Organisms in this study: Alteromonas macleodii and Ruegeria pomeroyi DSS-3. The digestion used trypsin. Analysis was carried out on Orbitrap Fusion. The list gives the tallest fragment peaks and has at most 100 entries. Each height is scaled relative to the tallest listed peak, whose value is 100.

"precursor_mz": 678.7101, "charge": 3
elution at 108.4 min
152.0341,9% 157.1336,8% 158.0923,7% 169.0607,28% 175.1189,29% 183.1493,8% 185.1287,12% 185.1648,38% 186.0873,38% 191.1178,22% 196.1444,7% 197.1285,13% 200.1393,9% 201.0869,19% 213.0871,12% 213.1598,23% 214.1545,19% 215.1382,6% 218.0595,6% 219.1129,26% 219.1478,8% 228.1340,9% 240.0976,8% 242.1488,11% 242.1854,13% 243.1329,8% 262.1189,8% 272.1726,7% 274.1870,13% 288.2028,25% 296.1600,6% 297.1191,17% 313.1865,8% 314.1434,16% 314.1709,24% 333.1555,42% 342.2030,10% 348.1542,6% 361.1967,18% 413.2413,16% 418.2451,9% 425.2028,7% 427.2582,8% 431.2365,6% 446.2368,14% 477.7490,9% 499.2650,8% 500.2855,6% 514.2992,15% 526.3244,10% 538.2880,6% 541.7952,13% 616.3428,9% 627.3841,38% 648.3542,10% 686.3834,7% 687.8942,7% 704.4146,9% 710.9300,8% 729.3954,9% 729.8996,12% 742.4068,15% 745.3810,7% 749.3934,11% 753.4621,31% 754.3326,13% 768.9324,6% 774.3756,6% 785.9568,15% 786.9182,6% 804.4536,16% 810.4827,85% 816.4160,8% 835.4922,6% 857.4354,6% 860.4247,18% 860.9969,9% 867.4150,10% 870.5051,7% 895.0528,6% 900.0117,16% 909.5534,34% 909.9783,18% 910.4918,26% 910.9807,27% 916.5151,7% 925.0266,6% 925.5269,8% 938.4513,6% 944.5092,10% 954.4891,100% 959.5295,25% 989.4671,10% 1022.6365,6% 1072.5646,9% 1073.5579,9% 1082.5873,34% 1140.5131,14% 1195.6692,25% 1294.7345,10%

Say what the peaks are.
- 158.0923: a2
- 169.0607: b2-NH3
- 175.1189: y1
- 186.0873: b2
- 288.2028: y2
- 296.1600: LAE-H2O internal
- 297.1191: b3-NH3
- 313.1865: QLA internal
- 314.1434: b3
- 314.1709: LAE internal
- 342.2030: ELV internal
- 413.2413: AELV internal
- 427.2582: LAEL internal
- 477.7490: y8²⁺
- 514.2992: y4
- 541.7952: y9²⁺
- 627.3841: y5
- 704.4146: y12²⁺
- 742.4068: y6
- 768.9324: y13²⁺
- 804.4536: y14²⁺
- 857.4354: y7
- 860.9969: y15²⁺
- 916.5151: y16-NH3²⁺
- 925.0266: y16²⁺
- 925.5269: y16²⁺ M+1
- 954.4891: y8
- 1082.5873: y9
- 1195.6692: y10
- 1294.7345: y11

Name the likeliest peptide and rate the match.
GQQLAELVIKPDDLPEIR, probability 99%

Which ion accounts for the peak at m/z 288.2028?
The peak at m/z 288.2028 is the ion y2, which here means the last 2 residues (IR), charge 1+.